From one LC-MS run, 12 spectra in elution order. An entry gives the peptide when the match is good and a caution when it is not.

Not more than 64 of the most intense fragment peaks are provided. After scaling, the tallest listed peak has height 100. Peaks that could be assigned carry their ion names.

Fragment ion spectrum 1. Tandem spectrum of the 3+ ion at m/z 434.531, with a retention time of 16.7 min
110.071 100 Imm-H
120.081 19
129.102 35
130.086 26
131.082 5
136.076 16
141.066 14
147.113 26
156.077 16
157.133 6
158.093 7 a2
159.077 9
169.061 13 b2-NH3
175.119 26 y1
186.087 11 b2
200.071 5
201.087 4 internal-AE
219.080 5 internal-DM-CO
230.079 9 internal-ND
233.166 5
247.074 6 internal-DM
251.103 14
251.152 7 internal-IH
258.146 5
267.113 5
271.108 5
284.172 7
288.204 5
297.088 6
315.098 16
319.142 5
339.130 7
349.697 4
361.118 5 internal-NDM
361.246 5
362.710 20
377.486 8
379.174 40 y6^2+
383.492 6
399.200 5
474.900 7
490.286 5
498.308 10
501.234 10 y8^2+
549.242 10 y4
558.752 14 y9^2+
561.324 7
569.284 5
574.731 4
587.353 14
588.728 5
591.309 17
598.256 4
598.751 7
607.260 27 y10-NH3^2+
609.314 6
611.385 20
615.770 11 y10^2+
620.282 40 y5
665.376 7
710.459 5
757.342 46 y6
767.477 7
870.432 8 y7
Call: ANDMIHAENMR
Match probability: 0.99
Modified residues: none
Chemical formula: C51H84N18O18S2
Theoretical neutral mass: 1300.5652 Da

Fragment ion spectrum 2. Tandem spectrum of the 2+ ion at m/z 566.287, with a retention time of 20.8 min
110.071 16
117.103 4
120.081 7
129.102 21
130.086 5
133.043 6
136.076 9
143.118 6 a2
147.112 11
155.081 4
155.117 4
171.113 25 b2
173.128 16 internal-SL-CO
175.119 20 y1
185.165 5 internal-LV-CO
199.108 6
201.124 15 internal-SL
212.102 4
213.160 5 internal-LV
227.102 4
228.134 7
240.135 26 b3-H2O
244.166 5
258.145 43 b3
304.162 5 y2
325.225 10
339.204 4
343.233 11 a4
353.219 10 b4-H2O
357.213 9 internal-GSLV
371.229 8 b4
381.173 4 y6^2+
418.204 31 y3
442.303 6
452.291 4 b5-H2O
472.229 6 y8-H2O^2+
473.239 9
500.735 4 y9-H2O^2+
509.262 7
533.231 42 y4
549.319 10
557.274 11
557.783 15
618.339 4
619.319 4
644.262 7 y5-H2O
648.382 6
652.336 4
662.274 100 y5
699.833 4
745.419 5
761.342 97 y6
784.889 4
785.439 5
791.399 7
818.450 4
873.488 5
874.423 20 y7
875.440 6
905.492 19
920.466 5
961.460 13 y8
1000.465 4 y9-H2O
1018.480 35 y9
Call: LGSLVEN(+0.98)NER
Match probability: 0.98
Modified residues: deamidation on N7
Chemical formula: C46H78N14O19
Theoretical neutral mass: 1130.5568 Da

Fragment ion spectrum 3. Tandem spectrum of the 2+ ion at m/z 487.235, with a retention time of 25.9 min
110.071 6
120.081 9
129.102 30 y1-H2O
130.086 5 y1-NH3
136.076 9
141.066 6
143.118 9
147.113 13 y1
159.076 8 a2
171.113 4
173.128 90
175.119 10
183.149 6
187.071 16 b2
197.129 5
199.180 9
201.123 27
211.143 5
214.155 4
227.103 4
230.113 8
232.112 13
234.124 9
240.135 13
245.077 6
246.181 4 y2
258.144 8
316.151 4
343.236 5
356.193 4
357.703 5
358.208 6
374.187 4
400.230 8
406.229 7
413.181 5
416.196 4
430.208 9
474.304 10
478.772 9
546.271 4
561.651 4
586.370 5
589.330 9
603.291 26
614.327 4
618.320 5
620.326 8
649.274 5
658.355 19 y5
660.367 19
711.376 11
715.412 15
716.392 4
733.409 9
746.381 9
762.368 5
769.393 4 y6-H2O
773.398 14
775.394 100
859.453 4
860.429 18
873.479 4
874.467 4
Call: ADEPEWVK
Match probability: 0.75

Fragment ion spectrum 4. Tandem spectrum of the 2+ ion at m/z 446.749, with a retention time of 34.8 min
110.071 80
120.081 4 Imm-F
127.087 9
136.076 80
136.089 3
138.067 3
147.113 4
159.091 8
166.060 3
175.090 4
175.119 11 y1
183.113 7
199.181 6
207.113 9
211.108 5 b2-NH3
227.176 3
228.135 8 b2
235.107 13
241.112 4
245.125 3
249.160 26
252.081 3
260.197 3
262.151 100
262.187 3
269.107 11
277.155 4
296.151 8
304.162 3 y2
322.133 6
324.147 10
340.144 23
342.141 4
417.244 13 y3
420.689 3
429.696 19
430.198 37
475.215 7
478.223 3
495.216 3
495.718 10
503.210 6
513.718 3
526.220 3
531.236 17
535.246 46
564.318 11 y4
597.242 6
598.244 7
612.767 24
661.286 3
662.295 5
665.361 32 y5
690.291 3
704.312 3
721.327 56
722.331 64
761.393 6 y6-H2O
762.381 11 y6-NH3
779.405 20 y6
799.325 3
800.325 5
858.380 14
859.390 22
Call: LNTFLER
Match probability: 0.90
Modified residues: none
Chemical formula: C40H65N11O12
Theoretical neutral mass: 891.4814 Da

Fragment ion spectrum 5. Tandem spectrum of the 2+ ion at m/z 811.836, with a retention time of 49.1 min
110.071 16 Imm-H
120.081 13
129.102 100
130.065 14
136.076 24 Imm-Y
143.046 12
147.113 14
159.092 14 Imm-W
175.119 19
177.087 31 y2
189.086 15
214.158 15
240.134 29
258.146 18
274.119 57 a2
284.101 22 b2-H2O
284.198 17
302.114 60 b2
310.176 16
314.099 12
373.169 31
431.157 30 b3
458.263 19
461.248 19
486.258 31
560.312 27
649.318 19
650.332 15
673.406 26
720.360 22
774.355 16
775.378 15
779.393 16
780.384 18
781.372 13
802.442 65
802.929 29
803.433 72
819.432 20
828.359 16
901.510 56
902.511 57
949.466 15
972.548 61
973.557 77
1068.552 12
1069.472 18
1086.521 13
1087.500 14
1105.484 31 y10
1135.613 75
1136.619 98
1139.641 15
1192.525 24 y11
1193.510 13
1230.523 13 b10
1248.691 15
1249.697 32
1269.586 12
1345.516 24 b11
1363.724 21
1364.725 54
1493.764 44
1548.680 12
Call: DWESPYSHDLDTSA
Match probability: 0.75

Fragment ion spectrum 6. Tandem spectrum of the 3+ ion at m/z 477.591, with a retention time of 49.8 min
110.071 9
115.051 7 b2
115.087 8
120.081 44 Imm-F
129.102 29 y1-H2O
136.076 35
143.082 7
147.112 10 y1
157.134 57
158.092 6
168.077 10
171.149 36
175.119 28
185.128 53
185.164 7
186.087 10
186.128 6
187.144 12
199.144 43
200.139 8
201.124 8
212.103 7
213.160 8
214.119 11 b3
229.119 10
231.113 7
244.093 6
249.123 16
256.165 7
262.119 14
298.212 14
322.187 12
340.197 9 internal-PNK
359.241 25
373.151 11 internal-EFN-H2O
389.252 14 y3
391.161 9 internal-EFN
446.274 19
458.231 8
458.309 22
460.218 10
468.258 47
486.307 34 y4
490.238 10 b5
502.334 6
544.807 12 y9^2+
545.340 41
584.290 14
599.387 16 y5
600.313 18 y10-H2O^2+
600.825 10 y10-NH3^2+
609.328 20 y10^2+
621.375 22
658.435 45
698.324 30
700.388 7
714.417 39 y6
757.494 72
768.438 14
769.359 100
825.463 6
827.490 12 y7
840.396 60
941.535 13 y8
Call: GGVEFNIDLPNKK
Match probability: 0.90
Modified residues: none
Chemical formula: C64H103N17O20
Theoretical neutral mass: 1429.7565 Da

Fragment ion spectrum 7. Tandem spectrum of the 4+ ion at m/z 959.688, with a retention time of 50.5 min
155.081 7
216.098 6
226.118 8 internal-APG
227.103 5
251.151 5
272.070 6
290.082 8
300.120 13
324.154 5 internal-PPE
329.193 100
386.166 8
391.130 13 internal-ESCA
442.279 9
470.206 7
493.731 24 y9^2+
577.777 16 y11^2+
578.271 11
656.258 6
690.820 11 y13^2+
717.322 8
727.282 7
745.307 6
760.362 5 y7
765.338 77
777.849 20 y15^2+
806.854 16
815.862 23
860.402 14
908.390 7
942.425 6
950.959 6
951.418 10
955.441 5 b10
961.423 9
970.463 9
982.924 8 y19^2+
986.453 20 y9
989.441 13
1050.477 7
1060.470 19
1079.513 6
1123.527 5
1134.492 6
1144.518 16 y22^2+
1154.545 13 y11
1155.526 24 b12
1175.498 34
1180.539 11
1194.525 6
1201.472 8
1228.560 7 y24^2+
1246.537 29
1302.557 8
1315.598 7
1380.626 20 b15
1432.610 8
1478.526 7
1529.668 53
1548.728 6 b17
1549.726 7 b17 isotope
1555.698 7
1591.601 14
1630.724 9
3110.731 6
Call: VPAPESTASDEAPGAPAPPEPPESCAPEPAPEGPSQSER
Match probability: 0.90
Modified residues: none
Chemical formula: C162H247N43O63S
Theoretical neutral mass: 3834.7167 Da

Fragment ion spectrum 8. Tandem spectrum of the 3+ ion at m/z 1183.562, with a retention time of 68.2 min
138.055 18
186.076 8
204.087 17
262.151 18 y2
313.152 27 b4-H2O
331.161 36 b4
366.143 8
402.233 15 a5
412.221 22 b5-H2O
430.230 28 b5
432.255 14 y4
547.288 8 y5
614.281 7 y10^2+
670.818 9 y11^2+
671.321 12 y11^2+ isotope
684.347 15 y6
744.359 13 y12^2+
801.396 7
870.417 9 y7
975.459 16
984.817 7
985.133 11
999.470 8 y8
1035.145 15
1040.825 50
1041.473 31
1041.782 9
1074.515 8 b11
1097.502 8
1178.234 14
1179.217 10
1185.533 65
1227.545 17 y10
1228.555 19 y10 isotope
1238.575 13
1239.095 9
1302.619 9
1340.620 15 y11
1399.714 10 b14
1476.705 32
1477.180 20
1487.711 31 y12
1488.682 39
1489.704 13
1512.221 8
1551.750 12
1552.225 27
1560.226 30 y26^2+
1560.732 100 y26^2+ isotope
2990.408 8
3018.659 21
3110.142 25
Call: ATSAVPAPNHQPEVFC(+57.02)NQIFINNEWHDAVSR
Match probability: 0.90
Modified residues: carbamidomethylation on C16
Chemical formula: C156H230N46O48S
Theoretical neutral mass: 3547.6691 Da

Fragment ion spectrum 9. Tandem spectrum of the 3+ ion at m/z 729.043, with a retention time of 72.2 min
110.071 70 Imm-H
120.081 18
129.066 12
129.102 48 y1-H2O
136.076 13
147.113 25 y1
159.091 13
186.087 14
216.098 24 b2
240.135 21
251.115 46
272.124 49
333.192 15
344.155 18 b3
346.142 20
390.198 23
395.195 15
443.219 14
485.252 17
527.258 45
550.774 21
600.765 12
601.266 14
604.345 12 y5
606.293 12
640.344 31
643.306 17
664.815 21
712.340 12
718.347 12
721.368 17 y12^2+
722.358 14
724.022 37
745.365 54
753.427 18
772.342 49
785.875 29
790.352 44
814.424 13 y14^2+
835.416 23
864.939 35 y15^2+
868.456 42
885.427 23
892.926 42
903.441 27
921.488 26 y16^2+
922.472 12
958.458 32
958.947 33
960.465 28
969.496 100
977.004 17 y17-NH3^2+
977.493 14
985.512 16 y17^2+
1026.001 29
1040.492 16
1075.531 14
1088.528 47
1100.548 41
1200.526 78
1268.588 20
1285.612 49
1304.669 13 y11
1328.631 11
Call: TNQLTSVHADLC(+57.02)QLC(+57.02)LLAK
Match probability: 0.90
Modified residues: carbamidomethylation on C12 and carbamidomethylation on C15
Chemical formula: C92H157N27O30S2
Theoretical neutral mass: 2184.1031 Da

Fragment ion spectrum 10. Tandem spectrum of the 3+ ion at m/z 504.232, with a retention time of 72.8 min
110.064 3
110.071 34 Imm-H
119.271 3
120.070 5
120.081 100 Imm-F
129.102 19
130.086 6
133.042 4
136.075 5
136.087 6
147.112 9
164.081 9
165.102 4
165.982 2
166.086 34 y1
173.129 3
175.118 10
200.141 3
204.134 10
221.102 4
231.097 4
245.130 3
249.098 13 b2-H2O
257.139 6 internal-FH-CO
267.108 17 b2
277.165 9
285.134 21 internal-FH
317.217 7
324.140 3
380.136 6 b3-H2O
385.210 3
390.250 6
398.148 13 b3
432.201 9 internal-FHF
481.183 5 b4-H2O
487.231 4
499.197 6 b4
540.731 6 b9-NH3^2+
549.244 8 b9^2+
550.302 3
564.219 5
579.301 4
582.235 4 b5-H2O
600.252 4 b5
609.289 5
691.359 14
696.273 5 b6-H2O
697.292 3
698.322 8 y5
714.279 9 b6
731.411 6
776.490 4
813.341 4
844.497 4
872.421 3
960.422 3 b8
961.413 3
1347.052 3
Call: EHMTTNVFHFTF
Match probability: 0.99
Modified residues: none
Chemical formula: C70H95N17O19S
Theoretical neutral mass: 1509.6711 Da

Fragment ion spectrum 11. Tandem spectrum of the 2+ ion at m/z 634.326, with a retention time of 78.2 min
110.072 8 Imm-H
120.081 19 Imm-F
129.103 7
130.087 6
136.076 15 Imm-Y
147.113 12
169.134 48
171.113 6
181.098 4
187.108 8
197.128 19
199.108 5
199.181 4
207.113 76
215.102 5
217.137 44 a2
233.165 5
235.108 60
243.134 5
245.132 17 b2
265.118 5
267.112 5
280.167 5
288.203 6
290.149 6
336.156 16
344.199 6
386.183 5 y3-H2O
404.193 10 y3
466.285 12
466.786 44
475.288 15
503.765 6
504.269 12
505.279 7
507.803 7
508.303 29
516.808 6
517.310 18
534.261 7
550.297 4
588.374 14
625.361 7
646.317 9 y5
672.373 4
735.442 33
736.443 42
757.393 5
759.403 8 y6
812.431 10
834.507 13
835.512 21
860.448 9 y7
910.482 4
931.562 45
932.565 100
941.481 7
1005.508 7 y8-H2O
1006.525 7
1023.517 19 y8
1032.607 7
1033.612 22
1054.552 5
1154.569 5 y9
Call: IMYTILEHTF
Match probability: 0.95
Modified residues: none
Chemical formula: C60H90N12O16S
Theoretical neutral mass: 1266.6318 Da

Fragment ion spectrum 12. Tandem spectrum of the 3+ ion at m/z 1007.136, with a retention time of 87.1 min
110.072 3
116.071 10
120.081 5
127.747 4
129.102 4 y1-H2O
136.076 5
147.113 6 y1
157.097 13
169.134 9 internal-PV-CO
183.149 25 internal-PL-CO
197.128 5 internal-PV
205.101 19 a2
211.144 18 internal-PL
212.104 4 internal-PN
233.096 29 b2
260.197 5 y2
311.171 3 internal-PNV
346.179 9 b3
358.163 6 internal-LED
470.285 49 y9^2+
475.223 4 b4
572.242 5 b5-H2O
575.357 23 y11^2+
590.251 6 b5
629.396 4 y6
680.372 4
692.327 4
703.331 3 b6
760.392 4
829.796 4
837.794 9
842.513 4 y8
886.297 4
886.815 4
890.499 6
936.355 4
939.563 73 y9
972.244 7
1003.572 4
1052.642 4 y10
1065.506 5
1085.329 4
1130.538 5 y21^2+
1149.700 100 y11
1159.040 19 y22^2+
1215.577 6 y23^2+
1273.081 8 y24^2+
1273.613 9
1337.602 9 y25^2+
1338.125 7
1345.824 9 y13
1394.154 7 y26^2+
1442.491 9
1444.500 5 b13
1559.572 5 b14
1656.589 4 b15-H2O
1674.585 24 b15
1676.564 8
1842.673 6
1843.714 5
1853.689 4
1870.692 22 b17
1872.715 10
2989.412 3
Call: TMLEDLGMDDEGDDDPVPLPNVNAAILK plus a sodium ion in place of a proton (+21.982 Da), site not determined
Match probability: 0.90

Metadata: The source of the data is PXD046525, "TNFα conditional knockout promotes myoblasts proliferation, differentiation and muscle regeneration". The analysed material came from Mus musculus. Proteins were digested with trypsin. How were the spectra acquired? On Orbitrap Exploris 480, using HCD.